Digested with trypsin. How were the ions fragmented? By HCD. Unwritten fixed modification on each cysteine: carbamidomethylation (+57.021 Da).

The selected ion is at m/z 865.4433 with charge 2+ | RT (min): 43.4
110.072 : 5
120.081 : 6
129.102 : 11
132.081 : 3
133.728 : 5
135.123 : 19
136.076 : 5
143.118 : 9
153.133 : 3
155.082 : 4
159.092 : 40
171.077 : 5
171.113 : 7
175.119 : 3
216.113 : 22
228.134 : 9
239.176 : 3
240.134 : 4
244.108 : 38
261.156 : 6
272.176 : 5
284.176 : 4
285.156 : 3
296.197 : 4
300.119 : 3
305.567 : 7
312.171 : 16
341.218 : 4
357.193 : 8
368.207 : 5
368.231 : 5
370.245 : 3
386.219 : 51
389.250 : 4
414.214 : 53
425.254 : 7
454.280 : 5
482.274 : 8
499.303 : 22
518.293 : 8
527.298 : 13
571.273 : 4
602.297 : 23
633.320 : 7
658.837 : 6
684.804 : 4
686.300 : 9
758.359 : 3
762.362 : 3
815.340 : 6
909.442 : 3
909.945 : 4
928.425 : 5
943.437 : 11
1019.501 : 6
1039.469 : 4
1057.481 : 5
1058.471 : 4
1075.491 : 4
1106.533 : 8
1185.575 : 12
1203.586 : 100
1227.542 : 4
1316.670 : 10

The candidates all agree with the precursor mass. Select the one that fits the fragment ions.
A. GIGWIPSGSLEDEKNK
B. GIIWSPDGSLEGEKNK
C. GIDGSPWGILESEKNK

A
b and y ions that find a matching peak: 15 for A, 4 for B and 4 for C.

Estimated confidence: 99%
Peak assignments: 129.102 is y1-H2O, 143.118 is a2, 159.092 is Imm-W, 171.113 is b2, 216.113 is int(GW-CO), 228.134 is b3, 244.108 is int(GW), 261.156 is y2, 357.193 is int(IGW), 386.219 is a4, 389.250 is y3, 414.214 is b4, 499.303 is a5, 518.293 is y4, 527.298 is b5, 571.273 is int(PSGSLE), 602.297 is y11++, 633.320 is y5, 658.837 is y12++, 762.362 is y6, 1019.501 is y9, 1106.533 is y10, 1185.575 is y11-H2O, 1203.586 is y11, 1316.670 is y12